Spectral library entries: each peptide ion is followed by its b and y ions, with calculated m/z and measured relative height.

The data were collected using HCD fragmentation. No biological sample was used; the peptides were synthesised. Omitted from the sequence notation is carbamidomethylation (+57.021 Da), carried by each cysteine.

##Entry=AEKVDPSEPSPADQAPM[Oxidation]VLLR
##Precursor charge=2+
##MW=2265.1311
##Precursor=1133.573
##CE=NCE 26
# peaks
175.119   8 (y(1)),
201.087   1 (b(2)),
288.203   4 (y(2)),
329.182   9 (b(3)),
401.287   5 (y(3)),
428.250   24 (b(4)),
500.355   2 (y(4)),
543.277   100 (b(5)),
613.832   2 (y(11)^2),
640.330   2 (b(6)),
705.874   7 (y(13)^2),
727.362   6 (b(7)),
744.444   15 (y(6)),
770.395   1 (y(14)^2),
815.481   5 (y(7)),
856.405   50 (b(8)),
862.438   34 (y(16)^2),
919.951   4 (y(17)^2),
943.539   23 (y(8)),
953.457   2 (b(9)),
969.485   2 (y(18)^2),
1033.533   12 (y(19)^2),
1040.490   8 (b(10)),
1058.566   3 (y(9)),
1098.054   2 (y(20)^2),
1208.579   1 (b(12)),
1226.656   13 (y(11)),
1313.688   3 (y(12)),
1323.606   17 (b(13)),
1410.741   51 (y(13)),
1451.665   3 (b(14)),
1522.702   7 (b(15)),
1539.784   3 (y(14)),
1626.816   2 (y(15)),
1723.868   45 (y(16)),
1838.895   9 (y(17)),
1865.859   1 (b(18)),
1937.964   1 (y(18))
$$$$

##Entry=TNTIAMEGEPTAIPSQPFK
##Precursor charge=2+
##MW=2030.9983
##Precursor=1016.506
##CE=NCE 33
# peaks
147.113   3 (y(1)),
216.098   16 (b(2)),
294.181   1 (y(2)),
317.146   20 (b(3)),
391.234   32 (y(3)),
430.230   4 (b(4)),
501.267   8 (b(5)),
519.293   2 (y(4)),
606.325   1 (y(5)),
632.307   2 (b(6)),
703.377   100 (y(6)),
816.461   9 (y(7)),
887.499   3 (y(8)),
947.414   1 (b(9)),
1085.599   40 (y(10)),
1214.642   4 (y(11)),
1271.663   13 (y(12)),
1400.706   7 (y(13)),
1531.746   4 (y(14)),
1602.783   4 (y(15))
$$$$

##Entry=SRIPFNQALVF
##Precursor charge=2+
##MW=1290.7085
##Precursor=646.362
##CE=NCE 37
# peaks
166.086   38 (y(1)),
244.140   11 (b(2)),
265.155   30 (y(2)),
301.176   1 (b(5)^2),
357.224   22 (b(3)),
358.198   25 (b(6)^2),
422.227   43 (b(7)^2),
454.277   1 (b(4)),
457.746   36 (b(8)^2),
514.288   3 (b(9)^2),
601.346   28 (b(5)),
715.389   28 (b(6)),
843.447   36 (b(7)),
914.484   100 (b(8)),
1027.568   65 (b(9)),
1126.637   5 (b(10))
$$$$

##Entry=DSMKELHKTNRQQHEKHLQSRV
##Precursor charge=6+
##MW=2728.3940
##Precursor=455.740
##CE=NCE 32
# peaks
118.086   24 (y(1)),
203.066   18 (b(2)),
274.187   3 (y(2)),
301.685   21 (y(5)^2),
361.219   68 (y(3)),
370.214   58 (y(6)^2),
378.544   9 (y(9)^3),
434.262   24 (y(7)^2),
447.563   6 (b(11)^3),
489.278   100 (y(4)),
498.783   17 (y(8)^2),
532.935   6 (b(13)^3),
553.964   14 (y(13)^3),
567.312   16 (y(9)^2),
587.647   75 (y(14)^3),
602.362   54 (y(5)),
630.345   46 (y(15)^3),
631.342   15 (y(10)^2),
676.032   15 (y(16)^3),
713.726   6 (y(17)^3),
739.421   18 (y(6)),
756.740   7 (y(18)^3),
867.516   7 (y(7))
$$$$

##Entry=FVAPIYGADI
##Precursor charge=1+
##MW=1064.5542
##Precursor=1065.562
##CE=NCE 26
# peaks
247.144   2 (b(2)),
318.181   5 (b(3)),
415.234   6 (b(4)),
528.318   14 (b(5)),
538.251   28 (y(5)),
651.335   1 (y(6)),
691.381   19 (b(6)),
748.403   100 (b(7)),
819.440   47 (b(8)),
934.467   8 (b(9))
$$$$

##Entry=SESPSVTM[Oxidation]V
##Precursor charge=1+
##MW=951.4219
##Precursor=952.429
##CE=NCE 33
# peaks
217.082   20 (b(2)),
265.122   46 (y(2)),
304.114   35 (b(3)),
366.169   100 (y(3)),
401.167   7 (b(4)),
465.238   12 (y(4)),
488.199   14 (b(5)),
552.270   4 (y(5)),
587.267   11 (b(6)),
649.323   79 (y(6)),
688.315   10 (b(7)),
736.355   12 (y(7))
$$$$

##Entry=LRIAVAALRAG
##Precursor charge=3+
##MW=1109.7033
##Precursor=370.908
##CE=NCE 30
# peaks
192.142   1 (b(3)^2),
208.634   2 (y(4)^2),
227.660   2 (b(4)^2),
244.153   3 (y(5)^2),
270.192   18 (b(2)),
303.178   18 (y(3)),
383.277   17 (b(3)),
416.262   70 (y(4)),
454.314   100 (b(4)),
487.299   97 (y(5)),
499.317   1 (y(10)^2),
553.382   55 (b(5)),
558.336   87 (y(6)),
624.419   23 (b(6)),
657.404   3 (y(7)),
695.456   3 (b(7))
$$$$

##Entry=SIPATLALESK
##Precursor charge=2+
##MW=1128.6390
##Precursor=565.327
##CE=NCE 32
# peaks
147.113   4 (y(1)),
201.123   12 (b(2)),
234.145   20 (y(2)),
363.187   6 (y(3)),
465.269   100 (y(9)^2),
476.271   9 (y(4)),
547.309   21 (y(5)),
660.393   17 (y(6)),
761.440   54 (y(7)),
832.477   31 (y(8)),
929.530   57 (y(9))
$$$$